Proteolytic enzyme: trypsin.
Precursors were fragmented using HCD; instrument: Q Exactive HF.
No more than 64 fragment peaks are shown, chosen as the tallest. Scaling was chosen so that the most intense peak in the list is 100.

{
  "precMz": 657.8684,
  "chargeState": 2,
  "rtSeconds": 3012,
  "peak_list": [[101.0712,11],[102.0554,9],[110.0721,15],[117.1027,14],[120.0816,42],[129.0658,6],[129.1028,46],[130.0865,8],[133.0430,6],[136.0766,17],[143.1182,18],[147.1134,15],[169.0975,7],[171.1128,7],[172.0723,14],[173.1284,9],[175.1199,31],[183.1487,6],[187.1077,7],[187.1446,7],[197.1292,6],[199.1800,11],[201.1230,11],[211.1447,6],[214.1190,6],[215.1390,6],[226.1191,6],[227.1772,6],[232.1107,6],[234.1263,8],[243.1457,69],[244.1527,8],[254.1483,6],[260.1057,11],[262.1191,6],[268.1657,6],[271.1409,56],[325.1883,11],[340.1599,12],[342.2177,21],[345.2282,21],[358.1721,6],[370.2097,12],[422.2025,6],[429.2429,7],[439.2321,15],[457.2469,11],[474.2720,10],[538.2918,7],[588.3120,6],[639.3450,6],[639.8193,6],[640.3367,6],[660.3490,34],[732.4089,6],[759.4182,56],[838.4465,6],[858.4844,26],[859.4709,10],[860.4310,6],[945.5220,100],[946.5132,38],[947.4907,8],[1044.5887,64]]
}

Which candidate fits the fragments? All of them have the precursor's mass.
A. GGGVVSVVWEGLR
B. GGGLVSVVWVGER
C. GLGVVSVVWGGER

A - GGGVVSVVWEGLR. Tally of matched b and y ions: 12 for A, 2 for B and 2 for C.

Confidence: 0.99
Annotation: {"102.06": "immonium E", "143.12": "internal GL-CO", "169.10": "internal VS-H2O", "171.11": "internal GL", "172.07": "b3", "175.12": "y1", "187.11": "internal VS", "214.12": "internal GGV", "243.15": "a4", "271.14": "b4", "342.22": "a5", "345.23": "y3", "370.21": "b5", "439.23": "b6-H2O", "457.25": "b6", "474.27": "y4", "660.35": "y5", "759.42": "y6", "858.48": "y7", "945.52": "y8", "1044.59": "y9"}